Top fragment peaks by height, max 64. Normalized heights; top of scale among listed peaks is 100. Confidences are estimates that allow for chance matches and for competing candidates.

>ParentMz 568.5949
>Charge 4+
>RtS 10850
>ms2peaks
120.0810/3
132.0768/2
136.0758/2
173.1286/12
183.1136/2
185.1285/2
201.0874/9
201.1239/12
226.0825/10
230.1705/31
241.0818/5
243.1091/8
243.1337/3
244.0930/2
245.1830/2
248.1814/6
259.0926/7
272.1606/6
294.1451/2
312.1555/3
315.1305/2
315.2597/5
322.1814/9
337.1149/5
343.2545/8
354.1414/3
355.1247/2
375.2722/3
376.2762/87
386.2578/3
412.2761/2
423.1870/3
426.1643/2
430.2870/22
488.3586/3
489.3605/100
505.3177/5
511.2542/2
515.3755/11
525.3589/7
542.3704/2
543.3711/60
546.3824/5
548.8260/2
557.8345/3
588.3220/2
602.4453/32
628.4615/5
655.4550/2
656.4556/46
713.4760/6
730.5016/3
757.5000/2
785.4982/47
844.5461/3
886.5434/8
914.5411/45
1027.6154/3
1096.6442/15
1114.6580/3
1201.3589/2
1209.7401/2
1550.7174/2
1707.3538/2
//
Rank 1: [TMT6plex]-LSLLEELSLAENQLLK[TMT6plex]
Confidence: very high
Lower-ranked matches: n/a
Monoisotopic mass: 2270.3503 Da
Cleavages seen: 13 of 15
Protein match: Mimecan (OGN, P20774)
Neutral mass: 2270.350 Da
Assignments: int(SL-CO) (173.1286); int(SL-H2O) (183.1136); int(LA) (185.1285); int(AE) (201.0874); int(SL) (201.1239); int(EN-H2O) (226.0825); whole tag (230.1705); int(EE-H2O) (241.0818); int(NQ) (243.1091); int(LE) (243.1337); int(EN) (244.0930); y2++ (245.1830); int(EE) (259.0926); int(SLA) (272.1606); int(AEN) (315.1305); a1 (315.2597); b1 (343.2545); y1 (376.2762); b2-H2O (412.2761); b2 (430.2870); y2 (489.3605); a3 (515.3755); b3-H2O (525.3589); b3 (543.3711); y3 (602.4453); a4 (628.4615); b4 (656.4556); y4-NH3 (713.4760); y4 (730.5016); a5 (757.5000); b5 (785.4982); y5 (844.5461); a6 (886.5434); b6 (914.5411); b7 (1027.6154); b8-H2O (1096.6442); b8 (1114.6580); b9-H2O (1209.7401)

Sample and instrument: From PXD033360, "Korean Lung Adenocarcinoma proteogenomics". Organism of origin: Homo sapiens. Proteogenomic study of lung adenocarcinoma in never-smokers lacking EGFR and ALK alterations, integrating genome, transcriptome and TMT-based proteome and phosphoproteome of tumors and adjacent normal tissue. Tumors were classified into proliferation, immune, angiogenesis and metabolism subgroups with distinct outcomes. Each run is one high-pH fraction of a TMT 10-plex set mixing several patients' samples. Recorded for this sample: material: lung tissue; clinical group: never-smoker lung adenocarcinoma without EGFR or ALK alteration; extract: tryptic peptides, high-pH reversed-phase fraction, global proteome; fraction: 11. For digestion, trypsin was used. How were the spectra acquired? On Q Exactive, using HCD.